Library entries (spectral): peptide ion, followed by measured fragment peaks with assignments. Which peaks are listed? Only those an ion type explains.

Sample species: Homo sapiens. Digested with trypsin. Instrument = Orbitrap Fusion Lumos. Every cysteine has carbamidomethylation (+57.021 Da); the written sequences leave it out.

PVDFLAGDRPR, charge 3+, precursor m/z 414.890
120.080 56 F immonium
169.133 100 a2
175.119 24 y1
187.107 8 internal VD-CO
197.128 20 b2
214.640 40 y3 2+
215.103 14 internal VD
233.165 18 internal FL-CO
235.108 46 internal DF-CO
254.162 5 y2-H2O
255.147 9 y2-NH3
261.160 7 internal FL
263.103 29 internal DF
272.172 27 y2
312.156 13 b3
336.185 8 y6 2+
362.171 11 internal VDF
376.188 9 internal DFL
392.726 20 y7 2+
411.248 11 y3-NH3
428.274 29 y3
466.261 90 y8 2+
515.257 7 y9-NH3 2+
523.775 83 y9 2+
573.310 70 y10 2+
583.296 31 y5-NH3
600.325 20 y5
654.336 50 y6-NH3
671.362 38 y6
767.422 17 y7-NH3
784.448 12 y7
Match confidence: secure